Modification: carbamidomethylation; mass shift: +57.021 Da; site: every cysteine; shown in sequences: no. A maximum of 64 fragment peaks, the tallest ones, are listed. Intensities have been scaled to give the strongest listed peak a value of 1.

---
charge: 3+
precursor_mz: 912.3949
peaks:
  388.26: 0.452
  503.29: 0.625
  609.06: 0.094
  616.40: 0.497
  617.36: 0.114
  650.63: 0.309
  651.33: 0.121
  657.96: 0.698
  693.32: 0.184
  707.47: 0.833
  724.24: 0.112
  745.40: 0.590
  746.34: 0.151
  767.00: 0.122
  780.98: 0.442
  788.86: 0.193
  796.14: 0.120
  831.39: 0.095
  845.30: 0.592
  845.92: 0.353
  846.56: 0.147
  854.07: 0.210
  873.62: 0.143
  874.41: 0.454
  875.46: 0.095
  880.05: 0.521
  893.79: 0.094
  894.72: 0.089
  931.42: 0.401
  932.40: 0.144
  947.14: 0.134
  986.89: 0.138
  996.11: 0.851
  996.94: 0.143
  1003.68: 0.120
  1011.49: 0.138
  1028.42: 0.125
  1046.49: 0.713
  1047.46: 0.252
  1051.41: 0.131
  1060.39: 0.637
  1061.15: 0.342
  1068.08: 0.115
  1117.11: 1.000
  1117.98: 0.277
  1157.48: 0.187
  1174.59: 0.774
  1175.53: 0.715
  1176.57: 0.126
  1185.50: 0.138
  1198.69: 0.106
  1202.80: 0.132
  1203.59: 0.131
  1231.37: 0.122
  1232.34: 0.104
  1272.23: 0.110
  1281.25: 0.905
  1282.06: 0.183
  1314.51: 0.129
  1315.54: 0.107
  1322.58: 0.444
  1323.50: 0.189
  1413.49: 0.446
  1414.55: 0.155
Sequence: IPEPS(ph)VHSEEEVFEDGEEIDGGVR
Chance of being right: 0.55
Could also be: IPEPSVHS(ph)EEEVFEDGEEIDGGVR (confidence 0.40)
These differ only in where the modification sits.
Matched peaks (first sequence): 388.26 -> y4, 503.29 -> y5, 609.06 -> b11-H3PO4 2+, 616.40 -> y6, 617.36 -> y6 M+1, 657.96 -> b11 2+, 707.47 -> b12 2+, 745.40 -> y7, 746.34 -> y7 M+1, 780.98 -> b13 2+, 831.39 -> y15-H2O 2+, 845.30 -> b14 2+, 854.07 -> b15-H3PO4 2+, 874.41 -> y8, 875.46 -> y8 M+1, 880.05 -> p-H3PO4 3+, 931.42 -> y9, 932.40 -> y9 M+1, 947.14 -> b17-H3PO4 2+, 986.89 -> b17-H2O 2+, 996.11 -> b17 2+, 1011.49 -> b18-H3PO4 2+, 1028.42 -> a9 or y10-H2O, 1046.49 -> y10, 1047.46 -> y10 M+1, 1051.41 -> b18-H2O 2+, 1060.39 -> b18 2+, 1068.08 -> b19-H3PO4 2+, 1117.11 -> b19 2+, 1157.48 -> y11-H2O or a10, 1174.59 -> b20 2+, 1175.53 -> y11, 1176.57 -> y11 M+1, 1185.50 -> b10, 1198.69 -> y21 2+, 1272.23 -> b23-H2O 2+, 1281.25 -> b23 2+, 1314.51 -> b11, 1315.54 -> b11 M+1, 1322.58 -> y12, 1323.50 -> y12 M+1, 1413.49 -> b12, 1414.55 -> b12 M+1

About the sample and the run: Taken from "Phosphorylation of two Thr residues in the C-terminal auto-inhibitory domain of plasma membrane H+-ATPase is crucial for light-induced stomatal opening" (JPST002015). Taxonomy: Arabidopsis thaliana. Guard cell protoplasts stopped with TCA; urea lysis, reduction/alkylation, Lys-C/trypsin digestion, phosphopeptide enrichment by HAMMOC (lactic acid-modified titania); nanoLC-MS/MS on C18, LTQ-Orbitrap, DDA top-10. The sample: material: guard cell protoplasts; extract: phosphopeptides (HAMMOC enrichment). Cleaved with trypsin. The measurements were made on LTQ Orbitrap. Fragment m/z values are accurate only to about 0.5.